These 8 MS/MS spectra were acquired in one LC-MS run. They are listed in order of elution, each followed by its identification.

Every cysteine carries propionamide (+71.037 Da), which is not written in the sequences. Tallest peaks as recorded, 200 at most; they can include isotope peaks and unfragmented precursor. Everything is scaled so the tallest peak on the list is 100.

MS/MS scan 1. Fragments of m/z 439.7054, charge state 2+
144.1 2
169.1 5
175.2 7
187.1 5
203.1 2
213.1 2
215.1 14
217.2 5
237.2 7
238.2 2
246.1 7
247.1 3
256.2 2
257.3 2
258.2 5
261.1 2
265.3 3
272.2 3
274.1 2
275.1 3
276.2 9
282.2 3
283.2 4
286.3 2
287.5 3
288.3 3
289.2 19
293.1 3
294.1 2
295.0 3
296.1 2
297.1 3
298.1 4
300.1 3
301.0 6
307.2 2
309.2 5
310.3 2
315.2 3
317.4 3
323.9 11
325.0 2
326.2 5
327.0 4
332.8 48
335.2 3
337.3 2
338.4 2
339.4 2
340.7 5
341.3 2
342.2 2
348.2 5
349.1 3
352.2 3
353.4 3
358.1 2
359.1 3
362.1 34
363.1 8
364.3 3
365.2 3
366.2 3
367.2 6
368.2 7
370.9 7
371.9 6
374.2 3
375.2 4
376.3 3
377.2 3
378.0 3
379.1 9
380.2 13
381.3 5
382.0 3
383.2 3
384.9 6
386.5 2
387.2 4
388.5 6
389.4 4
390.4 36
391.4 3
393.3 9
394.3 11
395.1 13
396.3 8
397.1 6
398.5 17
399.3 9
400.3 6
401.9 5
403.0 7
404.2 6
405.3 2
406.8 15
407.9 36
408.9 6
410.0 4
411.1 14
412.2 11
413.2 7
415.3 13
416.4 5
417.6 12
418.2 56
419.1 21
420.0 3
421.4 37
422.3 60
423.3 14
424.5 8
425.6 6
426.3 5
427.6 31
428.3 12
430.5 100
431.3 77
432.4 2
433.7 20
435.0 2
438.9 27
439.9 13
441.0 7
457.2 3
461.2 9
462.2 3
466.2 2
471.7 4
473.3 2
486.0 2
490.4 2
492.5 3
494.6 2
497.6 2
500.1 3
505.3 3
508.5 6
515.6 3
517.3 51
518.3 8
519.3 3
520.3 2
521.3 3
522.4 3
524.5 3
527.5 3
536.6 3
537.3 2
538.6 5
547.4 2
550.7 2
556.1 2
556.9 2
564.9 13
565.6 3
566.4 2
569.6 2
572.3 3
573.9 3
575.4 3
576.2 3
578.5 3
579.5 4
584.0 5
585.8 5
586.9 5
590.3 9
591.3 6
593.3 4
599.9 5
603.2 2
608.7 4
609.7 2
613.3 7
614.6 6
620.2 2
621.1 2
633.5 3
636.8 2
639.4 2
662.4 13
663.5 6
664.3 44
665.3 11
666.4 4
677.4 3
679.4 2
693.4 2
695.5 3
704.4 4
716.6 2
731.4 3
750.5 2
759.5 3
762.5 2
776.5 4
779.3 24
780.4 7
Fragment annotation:
175.2 → y1
289.2 → y2
418.2 → y3
517.3 → y4
664.3 → y5
332.8 → y5^2
779.3 → y6
390.4 → y6^2
215.1 → b2
362.1 → b3
461.2 → b4
590.3 → b5
187.1 → a2
430.5 → p-H2O^2
363.1 → b3 M+1
419.1 → y3 M+1
462.2 → b4 M+1
518.3 → y4 M+1
665.3 → y5 M+1
780.4 → y6 M+1
Putative peptide: VDM(+15.99)VENR 99%
Modified residues: oxidation on M3
Formula: C34H59N11O14S

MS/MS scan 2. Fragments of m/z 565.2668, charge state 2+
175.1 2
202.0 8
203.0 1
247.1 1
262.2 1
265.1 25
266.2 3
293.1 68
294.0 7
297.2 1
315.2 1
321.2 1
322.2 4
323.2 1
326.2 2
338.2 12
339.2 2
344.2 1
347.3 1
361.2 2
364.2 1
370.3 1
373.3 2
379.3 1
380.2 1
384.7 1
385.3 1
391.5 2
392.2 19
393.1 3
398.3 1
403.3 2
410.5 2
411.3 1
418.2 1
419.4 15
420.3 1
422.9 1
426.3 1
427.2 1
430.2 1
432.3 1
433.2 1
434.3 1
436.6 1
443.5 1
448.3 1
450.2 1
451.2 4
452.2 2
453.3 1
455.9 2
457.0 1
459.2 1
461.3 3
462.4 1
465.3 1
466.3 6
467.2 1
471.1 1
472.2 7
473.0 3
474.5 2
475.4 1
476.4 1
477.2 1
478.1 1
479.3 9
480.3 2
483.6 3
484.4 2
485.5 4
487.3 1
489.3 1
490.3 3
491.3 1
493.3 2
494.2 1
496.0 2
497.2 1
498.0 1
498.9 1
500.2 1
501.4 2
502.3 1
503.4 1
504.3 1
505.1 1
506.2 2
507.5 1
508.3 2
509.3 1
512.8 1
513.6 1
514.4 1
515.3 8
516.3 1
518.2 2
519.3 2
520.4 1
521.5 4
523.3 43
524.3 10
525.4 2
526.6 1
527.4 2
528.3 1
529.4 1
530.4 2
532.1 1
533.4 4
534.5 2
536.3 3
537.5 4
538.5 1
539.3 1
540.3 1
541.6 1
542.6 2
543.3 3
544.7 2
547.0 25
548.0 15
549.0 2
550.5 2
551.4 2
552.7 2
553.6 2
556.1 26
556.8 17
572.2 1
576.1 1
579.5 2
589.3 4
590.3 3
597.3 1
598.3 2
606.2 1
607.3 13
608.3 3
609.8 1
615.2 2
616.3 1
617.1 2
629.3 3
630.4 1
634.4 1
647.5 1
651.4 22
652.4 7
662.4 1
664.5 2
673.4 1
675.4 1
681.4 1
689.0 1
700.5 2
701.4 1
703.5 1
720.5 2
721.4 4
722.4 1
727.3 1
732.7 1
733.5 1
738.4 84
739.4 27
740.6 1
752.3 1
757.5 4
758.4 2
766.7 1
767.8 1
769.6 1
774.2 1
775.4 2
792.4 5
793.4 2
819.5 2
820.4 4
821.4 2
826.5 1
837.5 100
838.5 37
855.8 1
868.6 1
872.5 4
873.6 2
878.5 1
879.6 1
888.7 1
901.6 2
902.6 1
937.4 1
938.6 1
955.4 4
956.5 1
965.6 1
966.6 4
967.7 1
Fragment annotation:
175.1 → y1
338.2 → y2
466.3 → y3
523.3 → y4
651.4 → y5
738.4 → y6
837.5 → y7
419.4 → y7^2
293.1 → b2
392.2 → b3
479.3 → b4
607.3 → b5
792.4 → b7
955.4 → b8
506.2 → y4-NH3
721.4 → y6-NH3
820.4 → y7-NH3
461.3 → b4-H2O
589.3 → b5-H2O
775.4 → b7-NH3
265.1 → a2
451.2 → a4
556.1 → p-H2O^2
393.1 → b3 M+1
462.4 → b4-H2O M+1
467.2 → y3 M+1
480.3 → b4 M+1
524.3 → y4 M+1
608.3 → b5 M+1
652.4 → y5 M+1
722.4 → y6-NH3 M+1
739.4 → y6 M+1
793.4 → b7 M+1
821.4 → y7-NH3 M+1
838.5 → y7 M+1
956.5 → b8 M+1
Putative peptide: YEVSQGQYR 99%
Modified residues: none
Formula: C49H72N14O17

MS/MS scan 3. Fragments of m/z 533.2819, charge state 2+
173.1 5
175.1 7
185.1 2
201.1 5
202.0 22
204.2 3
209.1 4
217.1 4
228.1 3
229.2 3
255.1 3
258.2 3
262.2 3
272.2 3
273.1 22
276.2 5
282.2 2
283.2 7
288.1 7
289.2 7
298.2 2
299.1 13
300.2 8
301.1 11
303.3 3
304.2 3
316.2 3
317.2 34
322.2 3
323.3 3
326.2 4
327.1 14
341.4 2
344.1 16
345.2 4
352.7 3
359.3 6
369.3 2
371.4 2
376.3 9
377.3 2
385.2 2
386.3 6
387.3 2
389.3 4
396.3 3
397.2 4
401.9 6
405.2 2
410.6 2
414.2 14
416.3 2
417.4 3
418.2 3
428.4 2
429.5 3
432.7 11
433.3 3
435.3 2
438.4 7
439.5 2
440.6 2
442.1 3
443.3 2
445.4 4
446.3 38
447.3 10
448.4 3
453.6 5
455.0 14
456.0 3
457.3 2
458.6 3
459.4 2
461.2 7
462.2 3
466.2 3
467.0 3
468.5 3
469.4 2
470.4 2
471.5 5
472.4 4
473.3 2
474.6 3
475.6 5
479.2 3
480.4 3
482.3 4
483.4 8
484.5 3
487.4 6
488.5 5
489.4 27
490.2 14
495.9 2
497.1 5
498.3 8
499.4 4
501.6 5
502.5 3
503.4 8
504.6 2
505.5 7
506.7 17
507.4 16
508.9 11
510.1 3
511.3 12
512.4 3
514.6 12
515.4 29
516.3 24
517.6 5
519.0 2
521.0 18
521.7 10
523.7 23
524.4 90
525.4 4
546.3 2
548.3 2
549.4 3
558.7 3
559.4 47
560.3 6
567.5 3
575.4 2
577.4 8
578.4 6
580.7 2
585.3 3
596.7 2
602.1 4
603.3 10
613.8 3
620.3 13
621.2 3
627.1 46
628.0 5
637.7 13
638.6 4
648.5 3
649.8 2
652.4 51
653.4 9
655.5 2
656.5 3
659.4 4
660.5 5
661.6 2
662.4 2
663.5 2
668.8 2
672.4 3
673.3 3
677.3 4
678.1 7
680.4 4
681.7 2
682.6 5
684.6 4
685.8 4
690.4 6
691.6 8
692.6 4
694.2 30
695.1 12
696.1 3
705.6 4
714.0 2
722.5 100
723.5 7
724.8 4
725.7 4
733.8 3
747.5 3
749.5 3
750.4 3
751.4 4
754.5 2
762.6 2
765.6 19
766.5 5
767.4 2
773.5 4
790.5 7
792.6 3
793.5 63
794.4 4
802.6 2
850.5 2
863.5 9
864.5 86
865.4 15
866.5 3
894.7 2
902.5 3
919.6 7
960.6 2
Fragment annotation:
276.2 → y2
389.3 → y3
446.3 → y4
559.4 → y5
722.5 → y6
793.5 → y7
864.5 → y8
202.0 → b2
273.1 → b3
344.1 → b4
507.4 → b5
620.3 → b6
677.3 → b7
790.5 → b8
185.1 → b2-NH3
255.1 → b3-H2O
326.2 → b4-H2O
327.1 → b4-NH3
603.3 → b6-NH3
316.2 → a4
524.4 → p-H2O^2
447.3 → y4 M+1
560.3 → y5 M+1
621.2 → b6 M+1
723.5 → y6 M+1
794.4 → y7 M+1
865.4 → y8 M+1
Putative peptide: SNAAYLGIEK 99%
Modified residues: none
Formula: C47H76N12O16

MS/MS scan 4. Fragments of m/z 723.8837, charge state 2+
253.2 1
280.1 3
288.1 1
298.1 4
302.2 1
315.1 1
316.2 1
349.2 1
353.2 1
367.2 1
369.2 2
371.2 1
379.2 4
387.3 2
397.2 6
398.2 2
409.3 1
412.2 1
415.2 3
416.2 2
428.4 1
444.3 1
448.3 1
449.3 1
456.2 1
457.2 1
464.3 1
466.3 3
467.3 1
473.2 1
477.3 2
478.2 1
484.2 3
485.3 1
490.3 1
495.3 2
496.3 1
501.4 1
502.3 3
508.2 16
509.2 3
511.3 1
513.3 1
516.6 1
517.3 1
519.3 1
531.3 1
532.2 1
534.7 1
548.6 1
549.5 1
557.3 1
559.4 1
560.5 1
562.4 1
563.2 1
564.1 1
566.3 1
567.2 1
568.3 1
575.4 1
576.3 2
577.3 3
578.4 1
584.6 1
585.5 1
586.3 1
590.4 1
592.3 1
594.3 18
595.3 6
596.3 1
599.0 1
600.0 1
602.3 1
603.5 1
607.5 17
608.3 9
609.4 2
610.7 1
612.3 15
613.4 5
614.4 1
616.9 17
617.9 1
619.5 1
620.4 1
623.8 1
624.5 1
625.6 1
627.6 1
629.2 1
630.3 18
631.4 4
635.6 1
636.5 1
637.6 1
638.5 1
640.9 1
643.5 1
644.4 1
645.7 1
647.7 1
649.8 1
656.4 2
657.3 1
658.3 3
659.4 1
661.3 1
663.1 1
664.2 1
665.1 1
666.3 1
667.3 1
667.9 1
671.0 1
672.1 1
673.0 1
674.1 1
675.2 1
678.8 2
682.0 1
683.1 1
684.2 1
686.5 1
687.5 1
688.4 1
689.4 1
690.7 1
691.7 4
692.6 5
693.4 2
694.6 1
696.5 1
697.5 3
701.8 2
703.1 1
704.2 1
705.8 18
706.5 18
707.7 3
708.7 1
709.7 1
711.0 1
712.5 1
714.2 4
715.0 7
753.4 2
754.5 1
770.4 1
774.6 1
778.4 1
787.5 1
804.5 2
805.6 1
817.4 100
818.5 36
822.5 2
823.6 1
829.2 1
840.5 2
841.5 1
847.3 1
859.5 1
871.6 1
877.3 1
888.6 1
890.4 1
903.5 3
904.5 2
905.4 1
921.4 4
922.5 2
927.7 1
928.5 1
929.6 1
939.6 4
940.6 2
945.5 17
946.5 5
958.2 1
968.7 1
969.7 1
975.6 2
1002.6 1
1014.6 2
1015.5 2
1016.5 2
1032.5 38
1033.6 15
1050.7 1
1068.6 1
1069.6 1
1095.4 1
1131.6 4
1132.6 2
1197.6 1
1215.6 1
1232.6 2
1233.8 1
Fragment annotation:
379.2 → y3
508.2 → y4
817.4 → y7
945.5 → y8
1032.5 → y9
1131.6 → y10
1232.6 → y11
616.9 → y11^2
415.2 → b4
502.3 → b5
630.3 → b6
939.6 → b9
1015.5 → y9-NH3
298.1 → b3-H2O
397.2 → b4-H2O
484.2 → b5-H2O
612.3 → b6-H2O
715.0 → p-H2O^2
398.2 → b4-H2O M+1
485.3 → b5-H2O M+1
509.2 → y4 M+1
631.4 → b6 M+1
818.5 → y7 M+1
940.6 → b9 M+1
946.5 → y8 M+1
1016.5 → y9-NH3 M+1
1033.6 → y9 M+1
1132.6 → y10 M+1
1233.8 → y11 M+1
Putative peptide: LTTVSQPIVEM(+15.99)GR 99%
Modified residues: oxidation on M11
Formula: C61H107N17O21S

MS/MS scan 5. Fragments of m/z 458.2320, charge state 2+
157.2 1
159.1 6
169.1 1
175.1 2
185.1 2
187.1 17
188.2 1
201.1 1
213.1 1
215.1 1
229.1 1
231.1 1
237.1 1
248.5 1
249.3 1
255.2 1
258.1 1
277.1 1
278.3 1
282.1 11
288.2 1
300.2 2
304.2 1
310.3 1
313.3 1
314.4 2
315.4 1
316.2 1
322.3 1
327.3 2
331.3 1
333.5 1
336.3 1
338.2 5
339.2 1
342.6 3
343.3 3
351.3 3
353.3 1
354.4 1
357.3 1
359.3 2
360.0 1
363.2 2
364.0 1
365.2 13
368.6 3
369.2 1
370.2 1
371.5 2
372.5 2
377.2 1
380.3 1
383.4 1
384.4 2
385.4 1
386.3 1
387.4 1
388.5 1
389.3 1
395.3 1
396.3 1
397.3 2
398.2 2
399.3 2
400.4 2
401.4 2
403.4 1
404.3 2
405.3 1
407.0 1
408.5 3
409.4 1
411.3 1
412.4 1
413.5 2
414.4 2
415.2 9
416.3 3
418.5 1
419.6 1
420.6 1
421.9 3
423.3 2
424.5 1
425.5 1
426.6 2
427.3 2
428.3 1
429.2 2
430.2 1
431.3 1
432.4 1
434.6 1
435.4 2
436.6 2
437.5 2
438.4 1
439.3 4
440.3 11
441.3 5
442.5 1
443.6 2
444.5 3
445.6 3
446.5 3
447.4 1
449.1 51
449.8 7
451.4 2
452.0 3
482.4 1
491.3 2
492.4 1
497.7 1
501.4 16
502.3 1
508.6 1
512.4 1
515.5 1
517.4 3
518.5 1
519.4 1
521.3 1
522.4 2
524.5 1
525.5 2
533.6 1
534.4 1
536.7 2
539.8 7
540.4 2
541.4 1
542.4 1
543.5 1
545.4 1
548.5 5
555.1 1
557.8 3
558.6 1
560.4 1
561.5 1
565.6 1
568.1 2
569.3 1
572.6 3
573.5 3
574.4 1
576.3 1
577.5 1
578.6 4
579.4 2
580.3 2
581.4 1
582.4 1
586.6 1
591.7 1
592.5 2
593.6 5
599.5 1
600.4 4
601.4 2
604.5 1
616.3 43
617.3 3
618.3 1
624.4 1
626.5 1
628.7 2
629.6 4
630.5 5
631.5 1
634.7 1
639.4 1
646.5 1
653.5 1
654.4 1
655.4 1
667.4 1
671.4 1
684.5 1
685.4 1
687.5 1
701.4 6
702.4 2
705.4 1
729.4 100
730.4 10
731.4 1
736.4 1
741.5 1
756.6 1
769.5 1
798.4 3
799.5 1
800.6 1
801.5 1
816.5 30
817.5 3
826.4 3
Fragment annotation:
338.2 → y2
501.4 → y3
616.3 → y4
729.4 → y5
365.2 → y5^2
816.5 → y6
187.1 → b2
415.2 → b4
798.4 → y6-H2O
282.1 → b3-H2O
397.3 → b4-H2O
159.1 → a2
449.1 → p-H2O^2
502.3 → y3 M+1
617.3 → y4 M+1
730.4 → y5 M+1
799.5 → y6-H2O M+1
817.5 → y6 M+1
Putative peptide: VSLDYYR 99%
Modified residues: none
Formula: C42H62N10O13

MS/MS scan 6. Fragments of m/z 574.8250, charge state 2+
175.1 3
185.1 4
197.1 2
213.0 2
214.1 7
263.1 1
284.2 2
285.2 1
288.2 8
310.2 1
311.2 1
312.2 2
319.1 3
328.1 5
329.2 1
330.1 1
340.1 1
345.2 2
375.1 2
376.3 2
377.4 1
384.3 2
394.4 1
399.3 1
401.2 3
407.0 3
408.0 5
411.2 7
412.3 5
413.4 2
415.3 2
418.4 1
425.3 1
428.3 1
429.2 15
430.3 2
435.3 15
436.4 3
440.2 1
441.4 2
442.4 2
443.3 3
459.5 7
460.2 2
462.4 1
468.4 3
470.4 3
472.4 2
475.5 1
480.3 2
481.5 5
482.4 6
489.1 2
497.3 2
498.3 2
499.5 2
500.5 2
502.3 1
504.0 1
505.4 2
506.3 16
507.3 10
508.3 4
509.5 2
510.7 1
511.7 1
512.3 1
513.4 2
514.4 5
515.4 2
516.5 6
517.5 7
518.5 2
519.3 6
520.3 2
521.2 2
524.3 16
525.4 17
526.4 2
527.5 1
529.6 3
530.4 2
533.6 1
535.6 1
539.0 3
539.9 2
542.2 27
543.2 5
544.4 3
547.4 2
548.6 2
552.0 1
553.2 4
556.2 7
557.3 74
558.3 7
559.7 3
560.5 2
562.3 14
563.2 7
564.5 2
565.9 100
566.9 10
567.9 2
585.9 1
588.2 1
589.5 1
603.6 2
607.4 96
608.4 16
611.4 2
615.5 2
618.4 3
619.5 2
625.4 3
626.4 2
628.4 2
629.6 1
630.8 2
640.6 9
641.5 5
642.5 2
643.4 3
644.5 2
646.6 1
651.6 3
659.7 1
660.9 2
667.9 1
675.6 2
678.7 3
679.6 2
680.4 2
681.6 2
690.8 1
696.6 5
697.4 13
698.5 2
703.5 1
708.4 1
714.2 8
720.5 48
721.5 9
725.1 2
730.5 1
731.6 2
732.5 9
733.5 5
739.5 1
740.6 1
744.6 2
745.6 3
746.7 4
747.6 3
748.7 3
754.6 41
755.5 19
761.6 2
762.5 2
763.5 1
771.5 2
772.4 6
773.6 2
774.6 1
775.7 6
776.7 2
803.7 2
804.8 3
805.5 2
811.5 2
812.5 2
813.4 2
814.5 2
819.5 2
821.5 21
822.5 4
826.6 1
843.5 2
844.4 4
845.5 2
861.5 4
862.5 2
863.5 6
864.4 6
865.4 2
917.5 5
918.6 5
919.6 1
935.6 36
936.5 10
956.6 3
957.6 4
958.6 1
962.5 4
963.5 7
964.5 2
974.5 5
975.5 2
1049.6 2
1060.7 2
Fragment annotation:
175.1 → y1
288.2 → y2
435.3 → y3
506.3 → y4
607.4 → y5
720.5 → y6
821.5 → y7
935.6 → y8
214.1 → b2
328.1 → b3
429.2 → b4
542.2 → b5
643.4 → b6
861.5 → b8
974.5 → b9
917.5 → y8-H2O
918.6 → y8-NH3
524.3 → b5-H2O
625.4 → b6-H2O
697.4 → b7-NH3
844.4 → b8-NH3
956.6 → b9-H2O
957.6 → b9-NH3
401.2 → a4
525.4 → y9^2 or b5-NH3
565.9 → p-H2O^2
430.3 → b4 M+1
436.4 → y3 M+1
543.2 → b5 M+1
608.4 → y5 M+1
644.5 → b6 M+1
698.5 → b7-NH3 M+1
721.5 → y6 M+1
822.5 → y7 M+1
845.5 → b8-NH3 M+1
862.5 → b8 M+1
919.6 → y8-NH3 M+1
936.5 → y8 M+1
958.6 → b9-NH3 M+1
975.5 → b9 M+1
Putative peptide: VNNTITAFIR 99%
Modified residues: none
Formula: C51H85N15O15

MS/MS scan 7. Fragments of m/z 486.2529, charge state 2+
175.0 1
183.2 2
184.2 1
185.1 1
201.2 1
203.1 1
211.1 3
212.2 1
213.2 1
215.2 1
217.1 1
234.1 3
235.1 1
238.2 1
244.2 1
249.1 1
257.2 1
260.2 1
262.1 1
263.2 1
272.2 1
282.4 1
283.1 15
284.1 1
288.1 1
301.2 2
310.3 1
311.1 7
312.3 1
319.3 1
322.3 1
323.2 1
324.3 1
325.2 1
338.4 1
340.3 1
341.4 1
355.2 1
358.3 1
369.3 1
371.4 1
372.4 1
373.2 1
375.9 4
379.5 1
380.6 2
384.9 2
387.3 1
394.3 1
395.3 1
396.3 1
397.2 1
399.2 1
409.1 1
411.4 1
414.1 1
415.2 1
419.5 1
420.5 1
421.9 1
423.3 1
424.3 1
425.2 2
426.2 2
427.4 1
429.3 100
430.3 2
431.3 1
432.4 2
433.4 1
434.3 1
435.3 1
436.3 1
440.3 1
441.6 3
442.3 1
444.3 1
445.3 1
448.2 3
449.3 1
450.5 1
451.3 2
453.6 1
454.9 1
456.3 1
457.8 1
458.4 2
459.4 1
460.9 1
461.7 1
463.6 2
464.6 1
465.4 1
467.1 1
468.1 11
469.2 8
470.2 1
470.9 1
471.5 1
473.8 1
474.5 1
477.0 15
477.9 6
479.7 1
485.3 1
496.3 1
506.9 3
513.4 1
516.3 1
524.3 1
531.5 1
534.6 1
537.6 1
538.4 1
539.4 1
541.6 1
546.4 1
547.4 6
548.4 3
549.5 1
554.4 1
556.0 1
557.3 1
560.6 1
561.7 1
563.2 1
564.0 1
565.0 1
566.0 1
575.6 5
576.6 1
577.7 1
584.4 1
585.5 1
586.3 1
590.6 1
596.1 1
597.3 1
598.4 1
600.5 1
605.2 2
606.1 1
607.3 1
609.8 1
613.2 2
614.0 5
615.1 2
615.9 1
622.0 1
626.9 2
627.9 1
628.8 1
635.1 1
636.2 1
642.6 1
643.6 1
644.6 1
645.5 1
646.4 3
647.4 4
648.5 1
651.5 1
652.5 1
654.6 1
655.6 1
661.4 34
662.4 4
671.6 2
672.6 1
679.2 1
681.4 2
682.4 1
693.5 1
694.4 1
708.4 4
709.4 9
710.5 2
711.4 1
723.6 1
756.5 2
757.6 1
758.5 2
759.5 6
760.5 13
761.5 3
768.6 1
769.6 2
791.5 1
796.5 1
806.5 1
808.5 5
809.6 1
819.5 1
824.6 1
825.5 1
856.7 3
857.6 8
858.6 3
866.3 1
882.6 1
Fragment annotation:
448.2 → y4
547.4 → y5
661.4 → y6
311.1 → b2
283.1 → a2
477.0 → p-H2O^2
449.3 → y4 M+1
548.4 → y5 M+1
662.4 → y6 M+1
Putative peptide: YFNVFGPK 99%
Modified residues: none
Formula: C49H66N10O11

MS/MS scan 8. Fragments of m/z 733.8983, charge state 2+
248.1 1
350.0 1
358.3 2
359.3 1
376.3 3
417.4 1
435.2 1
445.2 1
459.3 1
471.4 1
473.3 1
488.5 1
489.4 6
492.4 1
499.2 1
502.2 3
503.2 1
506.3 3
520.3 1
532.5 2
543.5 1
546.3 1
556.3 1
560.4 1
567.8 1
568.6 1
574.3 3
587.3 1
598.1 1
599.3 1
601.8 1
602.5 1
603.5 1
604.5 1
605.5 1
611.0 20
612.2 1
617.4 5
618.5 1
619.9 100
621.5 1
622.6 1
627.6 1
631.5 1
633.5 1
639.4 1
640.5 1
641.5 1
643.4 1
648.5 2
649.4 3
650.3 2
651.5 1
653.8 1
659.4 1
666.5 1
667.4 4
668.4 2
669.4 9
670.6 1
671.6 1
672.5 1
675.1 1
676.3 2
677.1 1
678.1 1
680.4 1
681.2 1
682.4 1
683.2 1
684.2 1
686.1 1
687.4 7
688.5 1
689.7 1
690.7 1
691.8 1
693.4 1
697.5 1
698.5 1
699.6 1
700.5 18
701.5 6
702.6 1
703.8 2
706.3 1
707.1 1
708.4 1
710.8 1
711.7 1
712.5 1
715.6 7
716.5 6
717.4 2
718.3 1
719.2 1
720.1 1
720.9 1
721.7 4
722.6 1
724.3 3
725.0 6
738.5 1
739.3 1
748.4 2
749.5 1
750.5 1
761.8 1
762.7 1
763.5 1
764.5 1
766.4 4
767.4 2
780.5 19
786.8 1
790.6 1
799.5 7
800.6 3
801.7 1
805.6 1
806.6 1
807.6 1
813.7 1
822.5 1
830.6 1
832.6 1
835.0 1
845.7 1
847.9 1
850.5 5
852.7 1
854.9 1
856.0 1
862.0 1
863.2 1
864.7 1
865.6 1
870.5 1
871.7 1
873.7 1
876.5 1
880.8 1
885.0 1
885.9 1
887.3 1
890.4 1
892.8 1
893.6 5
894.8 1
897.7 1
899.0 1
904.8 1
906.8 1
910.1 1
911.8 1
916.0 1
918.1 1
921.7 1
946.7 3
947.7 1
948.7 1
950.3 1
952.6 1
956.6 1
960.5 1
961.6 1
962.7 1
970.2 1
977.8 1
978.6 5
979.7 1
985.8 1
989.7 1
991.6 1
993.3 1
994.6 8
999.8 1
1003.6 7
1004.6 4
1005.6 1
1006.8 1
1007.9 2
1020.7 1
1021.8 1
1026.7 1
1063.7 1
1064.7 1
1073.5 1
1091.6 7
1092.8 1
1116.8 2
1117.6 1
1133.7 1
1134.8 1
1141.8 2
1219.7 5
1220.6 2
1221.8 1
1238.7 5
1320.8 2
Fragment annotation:
376.3 → y3
489.4 → y4
617.4 → y5
780.5 → y6
893.6 → y7
994.6 → y8
1141.8 → y9
1238.7 → y10
619.9 → y10^2
574.3 → b5
687.4 → b6
850.5 → b7
978.6 → b8
1091.6 → b9
1219.7 → b10
1320.8 → b11
611.0 → y10-H2O^2
669.4 → b6-H2O
725.0 → p-H2O^2
618.5 → y5 M+1
670.6 → b6-H2O M+1
688.5 → b6 M+1
894.8 → y7 M+1
979.7 → b8 M+1
1092.8 → b9 M+1
1220.6 → b10 M+1
Putative peptide: DLPFTLYQIQTK 99%
Modified residues: none
Formula: C69H107N15O20

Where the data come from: The sample: run type: fraction series; organism: Methanosaeta and Candidatus Velamenicoccus archaeovorus (enrichment culture); material: cells; medium: methanogenic medium with limonene as carbon source; extract: 10 000 S pellet (10kS cells); fraction: gel slice 02. Proteolysis was carried out with trypsin. MS2 spectra: CID, acquired on LTQ Orbitrap Velos. Fragment m/z values are accurate only to about 0.5.